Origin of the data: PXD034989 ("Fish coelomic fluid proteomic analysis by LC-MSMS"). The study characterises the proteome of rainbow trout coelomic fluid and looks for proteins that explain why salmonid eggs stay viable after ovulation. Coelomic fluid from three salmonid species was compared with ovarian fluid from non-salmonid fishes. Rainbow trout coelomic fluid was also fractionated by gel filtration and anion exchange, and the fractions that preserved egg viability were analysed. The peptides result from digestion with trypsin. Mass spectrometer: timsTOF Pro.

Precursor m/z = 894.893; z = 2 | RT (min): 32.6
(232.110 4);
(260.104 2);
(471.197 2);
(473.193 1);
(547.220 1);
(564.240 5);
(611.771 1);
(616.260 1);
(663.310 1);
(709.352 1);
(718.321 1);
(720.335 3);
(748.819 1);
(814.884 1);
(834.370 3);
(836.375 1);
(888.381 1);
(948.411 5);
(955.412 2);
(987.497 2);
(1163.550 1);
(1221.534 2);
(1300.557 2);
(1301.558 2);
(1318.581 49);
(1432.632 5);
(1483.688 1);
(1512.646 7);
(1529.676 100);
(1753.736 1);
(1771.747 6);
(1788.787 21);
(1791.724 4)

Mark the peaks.
564.24 (y4), 663.31 (y5 +V), 720.34 (y6 +G), 834.37 (y7 +N), 948.41 (y8 +N), 1221.53 (y10 +C[Carbamidomethyl]L), 1318.58 (y11 +P), 1432.63 (y12 +N), 1529.68 (y13 +P), 814.88 (y14 2+ +V), 260.10 (b2 +C[Carbamidomethyl]V), 471.20 (b4 +PN), 955.41 (b8), 547.22 (y4-NH3), 1300.56 (y11-H2O), 1301.56 (y11-NH3), 1512.65 (y13-NH3), 232.11 (a2)

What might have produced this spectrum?
C[Carbamidomethyl]VPNPC[Carbamidomethyl]LNNGVC[Carbamidomethyl]EQK
Confidence in the match: confident, 99%

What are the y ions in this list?
y4, y5, y6, y7, y8, y10, y11, y12, y13 and y14.

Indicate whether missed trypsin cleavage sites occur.
No missed sites.

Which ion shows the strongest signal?
The ion at m/z 1529.676 is y13, corresponding to the last 13 residues (PNPCLNNGVCEQK), charge 1+.

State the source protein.
trypsin (habp2, A0A8D0D7H9, Sander lucioperca), residues 106 to 120.